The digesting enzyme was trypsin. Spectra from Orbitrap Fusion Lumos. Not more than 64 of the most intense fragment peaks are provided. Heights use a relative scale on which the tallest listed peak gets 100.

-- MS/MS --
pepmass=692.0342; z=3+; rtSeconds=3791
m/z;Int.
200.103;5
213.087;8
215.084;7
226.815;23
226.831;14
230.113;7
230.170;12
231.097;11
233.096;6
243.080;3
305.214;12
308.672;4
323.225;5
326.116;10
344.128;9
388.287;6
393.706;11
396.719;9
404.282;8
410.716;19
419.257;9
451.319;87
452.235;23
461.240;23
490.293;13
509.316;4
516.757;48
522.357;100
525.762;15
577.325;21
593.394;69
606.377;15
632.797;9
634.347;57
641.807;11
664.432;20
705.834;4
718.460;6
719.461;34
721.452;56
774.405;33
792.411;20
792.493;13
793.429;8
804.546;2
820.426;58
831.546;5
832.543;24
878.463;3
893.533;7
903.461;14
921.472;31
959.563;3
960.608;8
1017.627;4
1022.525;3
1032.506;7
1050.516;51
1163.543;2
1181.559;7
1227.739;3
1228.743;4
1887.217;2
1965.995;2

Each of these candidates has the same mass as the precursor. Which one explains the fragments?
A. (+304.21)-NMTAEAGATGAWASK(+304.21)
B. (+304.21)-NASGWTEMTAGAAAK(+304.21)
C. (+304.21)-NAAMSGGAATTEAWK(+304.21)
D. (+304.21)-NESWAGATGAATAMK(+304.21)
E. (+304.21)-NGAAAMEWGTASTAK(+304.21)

The answer is B, (+304.21)-NASGWTEMTAGAAAK(+304.21).

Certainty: very strong
Assignments: 200.103 -> internal-AGA | 213.087 -> internal-TE-H2O | 215.084 -> internal-MT-H2O | 230.113 -> internal-TAG | 231.097 -> internal-TE | 233.096 -> internal-MT | 305.214 -> whole tag | 419.257 -> b1 | 451.319 -> y1 | 490.293 -> b2 | 522.357 -> y2 | 577.325 -> b3 | 593.394 -> y3 | 634.347 -> b4 | 664.432 -> y4 | 721.452 -> y5 | 792.493 -> y6 | 820.426 -> b5 | 893.533 -> y7 | 903.461 -> b6-H2O | 921.472 -> b6 | 1022.525 -> a7 | 1032.506 -> b7-H2O | 1050.516 -> b7 | 1163.543 -> b8-H2O | 1181.559 -> b8